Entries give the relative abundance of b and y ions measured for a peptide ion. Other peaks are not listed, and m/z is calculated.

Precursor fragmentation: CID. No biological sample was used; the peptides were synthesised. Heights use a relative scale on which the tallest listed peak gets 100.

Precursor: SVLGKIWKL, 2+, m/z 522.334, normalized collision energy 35
  <peak mz="187.11" i="19"/> "b2"
  <peak mz="243.16" i="2"/> "b5^2"
  <peak mz="260.20" i="8"/> "y2"
  <peak mz="299.70" i="3"/> "b6^2"
  <peak mz="300.19" i="8"/> "b3"
  <peak mz="344.23" i="2"/> "y5^2"
  <peak mz="357.21" i="2"/> "b4"
  <peak mz="372.74" i="5"/> "y6^2"
  <peak mz="429.28" i="100"/> "y7^2"
  <peak mz="446.28" i="8"/> "y3"
  <peak mz="456.79" i="49"/> "b8^2"
  <peak mz="478.82" i="7"/> "y8^2"
  <peak mz="485.31" i="7"/> "b5"
  <peak mz="559.36" i="8"/> "y4"
  <peak mz="598.39" i="16"/> "b6"
  <peak mz="687.46" i="5"/> "y5"
  <peak mz="744.48" i="37"/> "y6"
  <peak mz="784.47" i="21"/> "b7"
  <peak mz="857.56" i="50"/> "y7"
  <peak mz="912.57" i="6"/> "b8"

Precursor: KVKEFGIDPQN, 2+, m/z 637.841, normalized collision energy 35
  <peak mz="228.17" i="3"/> "b2"
  <peak mz="261.12" i="5"/> "y2"
  <peak mz="316.69" i="4"/> "b5^2"
  <peak mz="345.20" i="1"/> "b6^2"
  <peak mz="356.27" i="3"/> "b3"
  <peak mz="358.17" i="44"/> "y3"
  <peak mz="459.26" i="3"/> "b8^2"
  <peak mz="473.20" i="15"/> "y4"
  <peak mz="485.31" i="2"/> "b4"
  <peak mz="507.78" i="5"/> "b9^2"
  <peak mz="524.26" i="3"/> "y9^2"
  <peak mz="571.81" i="20"/> "b10^2"
  <peak mz="573.79" i="14"/> "y10^2"
  <peak mz="586.28" i="6"/> "y5"
  <peak mz="689.40" i="2"/> "b6"
  <peak mz="790.37" i="6"/> "y7"
  <peak mz="802.48" i="21"/> "b7"
  <peak mz="917.51" i="100"/> "b8"
  <peak mz="919.42" i="4"/> "y8"
  <peak mz="1014.56" i="22"/> "b9"
  <peak mz="1047.51" i="3"/> "y9"
  <peak mz="1146.58" i="3"/> "y10"

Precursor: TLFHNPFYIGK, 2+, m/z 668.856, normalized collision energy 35
  <peak mz="204.13" i="6"/> "y2"
  <peak mz="215.14" i="4"/> "b2"
  <peak mz="317.22" i="13"/> "y3"
  <peak mz="362.21" i="2"/> "b3"
  <peak mz="480.28" i="10"/> "y4"
  <peak mz="488.26" i="43"/> "y8^2"
  <peak mz="499.27" i="15"/> "b4"
  <peak mz="510.75" i="2"/> "b8^2"
  <peak mz="561.79" i="100"/> "y9^2"
  <peak mz="567.29" i="2"/> "b9^2"
  <peak mz="595.80" i="4"/> "b10^2"
  <peak mz="613.31" i="29"/> "b5"
  <peak mz="618.33" i="9"/> "y10^2"
  <peak mz="627.35" i="3"/> "y5"
  <peak mz="724.40" i="52"/> "y6"
  <peak mz="838.45" i="56"/> "y7"
  <peak mz="857.43" i="7"/> "b7"
  <peak mz="975.50" i="30"/> "y8"
  <peak mz="1020.49" i="14"/> "b8"
  <peak mz="1122.57" i="17"/> "y9"
  <peak mz="1133.58" i="21"/> "b9"
  <peak mz="1190.60" i="6"/> "b10"

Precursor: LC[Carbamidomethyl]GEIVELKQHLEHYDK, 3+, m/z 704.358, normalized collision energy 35
  <peak mz="274.12" i="5"/> "b2"
  <peak mz="460.19" i="2"/> "b4"
  <peak mz="562.26" i="2"/> "y4"
  <peak mz="573.27" i="1"/> "b5"
  <peak mz="599.30" i="2"/> "y9^2"
  <peak mz="654.34" i="2"/> "b11^2"
  <peak mz="655.85" i="4"/> "y10^2"
  <peak mz="691.30" i="1"/> "y5"
  <peak mz="720.37" i="3"/> "y11^2"
  <peak mz="769.90" i="12"/> "y12^2"
  <peak mz="775.41" i="1"/> "b13^2"
  <peak mz="804.39" i="2"/> "y6"
  <peak mz="826.44" i="12"/> "y13^2"
  <peak mz="843.94" i="1"/> "b14^2"
  <peak mz="890.97" i="5"/> "y14^2"
  <peak mz="919.48" i="100"/> "y15^2"
  <peak mz="925.47" i="1"/> "b15^2"
  <peak mz="941.45" i="1"/> "y7"
  <peak mz="982.98" i="7"/> "b16^2"
  <peak mz="999.49" i="22"/> "y16^2"

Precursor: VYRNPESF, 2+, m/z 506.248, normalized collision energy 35
  <peak mz="166.09" i="20"/> "y1"
  <peak mz="253.12" i="61"/> "y2"
  <peak mz="263.14" i="7"/> "b2"
  <peak mz="380.19" i="17"/> "b6^2"
  <peak mz="382.16" i="1"/> "y3"
  <peak mz="419.24" i="10"/> "b3"
  <peak mz="423.71" i="71"/> "b7^2"
  <peak mz="456.71" i="3"/> "y7^2"
  <peak mz="479.21" i="16"/> "y4"
  <peak mz="533.28" i="18"/> "b4"
  <peak mz="593.26" i="9"/> "y5"
  <peak mz="630.34" i="3"/> "b5"
  <peak mz="749.36" i="25"/> "y6"
  <peak mz="759.38" i="100"/> "b6"
  <peak mz="846.41" i="35"/> "b7"
  <peak mz="912.42" i="4"/> "y7"

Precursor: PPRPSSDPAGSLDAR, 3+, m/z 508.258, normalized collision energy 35
  <peak mz="246.16" i="29"/> "y2"
  <peak mz="351.21" i="3"/> "b3"
  <peak mz="361.18" i="4"/> "y3"
  <peak mz="369.18" i="100"/> "b7^2"
  <peak mz="393.71" i="20"/> "y8^2"
  <peak mz="417.71" i="8"/> "b8^2"
  <peak mz="453.23" i="18"/> "b9^2"
  <peak mz="474.27" i="5"/> "y4"
  <peak mz="481.74" i="8"/> "b10^2"
  <peak mz="525.25" i="5"/> "b11^2"
  <peak mz="561.30" i="7"/> "y5"
  <peak mz="581.80" i="3"/> "b12^2"
  <peak mz="618.32" i="31"/> "y6"
  <peak mz="622.33" i="1"/> "b6"
  <peak mz="639.31" i="72"/> "b13^2"
  <peak mz="664.83" i="1"/> "y13^2"
  <peak mz="689.36" i="6"/> "y7"
  <peak mz="713.36" i="13"/> "y14^2"
  <peak mz="737.36" i="26"/> "b7"
  <peak mz="786.41" i="37"/> "y8"
  <peak mz="905.45" i="1"/> "b9"

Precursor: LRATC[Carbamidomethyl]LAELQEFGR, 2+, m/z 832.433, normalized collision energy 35
  <peak mz="270.19" i="7"/> "b2"
  <peak mz="341.23" i="2"/> "b3"
  <peak mz="379.21" i="52"/> "y3"
  <peak mz="442.28" i="4"/> "b4"
  <peak mz="458.24" i="2"/> "b8^2"
  <peak mz="508.25" i="13"/> "y4"
  <peak mz="514.78" i="2"/> "b9^2"
  <peak mz="578.81" i="1"/> "b10^2"
  <peak mz="602.31" i="10"/> "b5"
  <peak mz="636.31" i="19"/> "y5"
  <peak mz="643.33" i="5"/> "b11^2"
  <peak mz="697.84" i="2"/> "y12^2"
  <peak mz="715.39" i="14"/> "b6"
  <peak mz="716.87" i="4"/> "b12^2"
  <peak mz="749.39" i="100"/> "y6"
  <peak mz="775.89" i="12"/> "y13^2"
  <peak mz="786.43" i="56"/> "b7"
  <peak mz="878.44" i="34"/> "y7"
  <peak mz="915.47" i="97"/> "b8"
  <peak mz="949.47" i="61"/> "y8"
  <peak mz="1028.56" i="30"/> "b9"
  <peak mz="1062.56" i="34"/> "y9"
  <peak mz="1156.61" i="30"/> "b10"
  <peak mz="1222.59" i="26"/> "y10"
  <peak mz="1285.66" i="84"/> "b11"
  <peak mz="1323.64" i="24"/> "y11"
  <peak mz="1394.67" i="61"/> "y12"
  <peak mz="1432.73" i="8"/> "b12"
  <peak mz="1489.75" i="18"/> "b13"

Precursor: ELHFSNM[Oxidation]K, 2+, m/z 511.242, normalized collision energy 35
  <peak mz="243.13" i="1"/> "b2"
  <peak mz="294.15" i="2"/> "y2"
  <peak mz="380.19" i="17"/> "b3"
  <peak mz="390.18" i="100"/> "y6^2"
  <peak mz="408.19" i="3"/> "y3"
  <peak mz="446.72" i="19"/> "y7^2"
  <peak mz="495.22" i="24"/> "y4"
  <peak mz="527.26" i="4"/> "b4"
  <peak mz="614.29" i="2"/> "b5"
  <peak mz="642.29" i="40"/> "y5"
  <peak mz="779.35" i="11"/> "y6"
  <peak mz="875.37" i="4"/> "b7"

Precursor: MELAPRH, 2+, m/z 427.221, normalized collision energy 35
  <peak mz="156.08" i="5"/> "y1"
  <peak mz="261.09" i="63"/> "b2"
  <peak mz="297.18" i="10"/> "y5^2"
  <peak mz="312.18" i="2"/> "y2"
  <peak mz="361.70" i="5"/> "y6^2"
  <peak mz="374.17" i="33"/> "b3"
  <peak mz="409.23" i="88"/> "y3"
  <peak mz="445.21" i="17"/> "b4"
  <peak mz="480.27" i="49"/> "y4"
  <peak mz="593.35" i="100"/> "y5"
  <peak mz="698.37" i="9"/> "b6"
  <peak mz="722.39" i="10"/> "y6"

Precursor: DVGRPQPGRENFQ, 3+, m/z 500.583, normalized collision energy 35
  <peak mz="147.08" i="2"/> "y1"
  <peak mz="215.10" i="13"/> "b2"
  <peak mz="294.14" i="2"/> "y2"
  <peak mz="327.17" i="6"/> "b6^2"
  <peak mz="375.68" i="2"/> "y6^2"
  <peak mz="424.21" i="9"/> "y7^2"
  <peak mz="428.23" i="3"/> "b4"
  <peak mz="482.26" i="7"/> "b9^2"
  <peak mz="536.76" i="4"/> "y9^2"
  <peak mz="537.23" i="3"/> "y4"
  <peak mz="603.80" i="9"/> "b11^2"
  <peak mz="614.81" i="2"/> "y10^2"
  <peak mz="643.32" i="100"/> "y11^2"
  <peak mz="653.34" i="4"/> "b6"
  <peak mz="677.34" i="43"/> "b12^2"
  <peak mz="847.41" i="4"/> "y7"

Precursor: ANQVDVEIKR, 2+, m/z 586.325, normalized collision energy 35
  <peak mz="175.12" i="5"/> "y1"
  <peak mz="186.09" i="6"/> "b2"
  <peak mz="303.21" i="9"/> "y2"
  <peak mz="314.15" i="24"/> "b3"
  <peak mz="322.71" i="2"/> "y5^2"
  <peak mz="380.22" i="1"/> "y6^2"
  <peak mz="413.21" i="12"/> "b4"
  <peak mz="416.30" i="20"/> "y3"
  <peak mz="429.76" i="2"/> "y7^2"
  <peak mz="493.79" i="32"/> "y8^2"
  <peak mz="528.24" i="19"/> "b5"
  <peak mz="545.34" i="27"/> "y4"
  <peak mz="550.81" i="25"/> "y9^2"
  <peak mz="627.31" i="4"/> "b6"
  <peak mz="644.41" i="43"/> "y5"
  <peak mz="756.35" i="5"/> "b7"
  <peak mz="759.44" i="100"/> "y6"
  <peak mz="858.50" i="56"/> "y7"
  <peak mz="869.44" i="4"/> "b8"
  <peak mz="986.56" i="12"/> "y8"
  <peak mz="997.53" i="1"/> "b9"

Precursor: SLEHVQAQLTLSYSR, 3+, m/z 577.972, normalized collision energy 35
  <peak mz="201.12" i="3"/> "b2"
  <peak mz="262.15" i="5"/> "y2"
  <peak mz="313.17" i="4"/> "y5^2"
  <peak mz="347.68" i="1"/> "b6^2"
  <peak mz="363.69" i="9"/> "y6^2"
  <peak mz="383.20" i="4"/> "b7^2"
  <peak mz="420.23" i="6"/> "y7^2"
  <peak mz="425.21" i="39"/> "y3"
  <peak mz="447.23" i="22"/> "b8^2"
  <peak mz="467.22" i="4"/> "b4"
  <peak mz="484.26" i="4"/> "y8^2"
  <peak mz="503.77" i="41"/> "b9^2"
  <peak mz="512.25" i="100"/> "y4"
  <peak mz="519.78" i="6"/> "y9^2"
  <peak mz="554.29" i="57"/> "b10^2"
  <peak mz="566.29" i="51"/> "b5"
  <peak mz="610.84" i="40"/> "b11^2"
  <peak mz="625.33" i="50"/> "y5"
  <peak mz="633.35" i="2"/> "y11^2"
  <peak mz="654.35" i="53"/> "b12^2"
  <peak mz="694.35" i="12"/> "b6"
  <peak mz="726.38" i="48"/> "y6"
  <peak mz="735.88" i="7"/> "b13^2"
  <peak mz="765.39" i="7"/> "b7"
  <peak mz="766.40" i="8"/> "y13^2"
  <peak mz="779.40" i="7"/> "b14^2"
  <peak mz="822.94" i="4"/> "y14^2"
  <peak mz="839.46" i="14"/> "y7"
  <peak mz="893.45" i="13"/> "b8"
  <peak mz="1006.53" i="8"/> "b9"
  <peak mz="1107.58" i="2"/> "b10"